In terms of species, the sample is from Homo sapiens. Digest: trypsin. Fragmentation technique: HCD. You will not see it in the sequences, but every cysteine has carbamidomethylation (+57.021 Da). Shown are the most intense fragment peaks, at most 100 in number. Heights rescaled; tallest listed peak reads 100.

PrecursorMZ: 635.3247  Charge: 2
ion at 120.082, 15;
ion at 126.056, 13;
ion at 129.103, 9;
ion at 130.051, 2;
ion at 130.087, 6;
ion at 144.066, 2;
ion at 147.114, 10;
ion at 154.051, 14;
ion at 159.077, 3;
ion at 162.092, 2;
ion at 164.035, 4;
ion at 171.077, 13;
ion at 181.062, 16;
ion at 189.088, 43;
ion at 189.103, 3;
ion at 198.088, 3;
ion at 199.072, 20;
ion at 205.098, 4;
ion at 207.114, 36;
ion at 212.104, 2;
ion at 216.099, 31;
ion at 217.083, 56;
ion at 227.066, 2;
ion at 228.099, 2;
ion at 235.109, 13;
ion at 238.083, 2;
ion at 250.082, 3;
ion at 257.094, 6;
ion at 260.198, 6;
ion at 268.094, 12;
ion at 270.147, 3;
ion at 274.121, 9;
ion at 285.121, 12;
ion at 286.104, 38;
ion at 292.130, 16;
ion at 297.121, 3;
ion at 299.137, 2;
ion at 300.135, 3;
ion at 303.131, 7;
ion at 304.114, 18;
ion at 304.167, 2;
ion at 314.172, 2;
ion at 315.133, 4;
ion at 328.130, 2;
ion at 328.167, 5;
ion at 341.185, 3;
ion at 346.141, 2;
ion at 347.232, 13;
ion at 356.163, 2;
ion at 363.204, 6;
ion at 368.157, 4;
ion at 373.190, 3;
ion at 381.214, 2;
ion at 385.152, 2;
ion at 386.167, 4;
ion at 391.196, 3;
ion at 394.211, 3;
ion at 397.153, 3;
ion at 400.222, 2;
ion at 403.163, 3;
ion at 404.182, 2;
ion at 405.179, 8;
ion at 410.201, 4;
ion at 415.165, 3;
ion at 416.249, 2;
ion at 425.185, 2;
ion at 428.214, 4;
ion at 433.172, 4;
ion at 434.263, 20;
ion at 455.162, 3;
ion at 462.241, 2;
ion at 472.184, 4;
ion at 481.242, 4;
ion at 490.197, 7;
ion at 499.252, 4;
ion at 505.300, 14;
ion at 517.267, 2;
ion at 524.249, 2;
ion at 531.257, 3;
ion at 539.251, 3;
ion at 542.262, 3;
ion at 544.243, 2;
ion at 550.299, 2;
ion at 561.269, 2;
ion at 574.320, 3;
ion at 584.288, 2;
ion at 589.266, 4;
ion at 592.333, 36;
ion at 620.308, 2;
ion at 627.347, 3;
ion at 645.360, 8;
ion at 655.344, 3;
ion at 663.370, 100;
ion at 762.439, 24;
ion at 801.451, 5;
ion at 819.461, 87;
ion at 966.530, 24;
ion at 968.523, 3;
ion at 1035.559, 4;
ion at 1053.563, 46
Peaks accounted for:
147.114 y_1
260.198 y_2
347.232 y_3
434.263 y_4
505.300 y_5
592.333 y_6
663.370 y_7
762.439 y_8
819.461 y_9
966.530 y_10
1053.563 y_11
217.083 b_2
304.114 b_3
129.103 y_1-H2O
130.087 y_1-NH3
416.249 y_4-H2O
574.320 y_6-H2O
645.360 y_7-H2O
801.451 y_9-H2O
1035.559 y_11-H2O
199.072 b_2-H2O
286.104 b_3-H2O
433.172 b_4-H2O
490.197 b_5-H2O
589.266 b_6-H2O
189.088 a_2
159.077 int AS
205.098 int FG
207.114 int SF-CO
235.109 int SF
274.121 int SFG-H2O
292.130 int SFG
304.167 int FGV
391.196 int SFGV
120.082 imm(F)
Proposed sequence: SQ(+0.98)SFGVASASSIK
Confidence: 0.98
Monoisotopic mass: 1268.6248 Da; Error: +7.9 ppm; Share of listed intensity explained: 71%; Bond coverage: 11 of 12; Source protein: Smoothelin-like protein 2 (SMTNL2, Q2TAL5); Measured neutral mass: 1268.635 Da; Order taken from the database: S1-Q2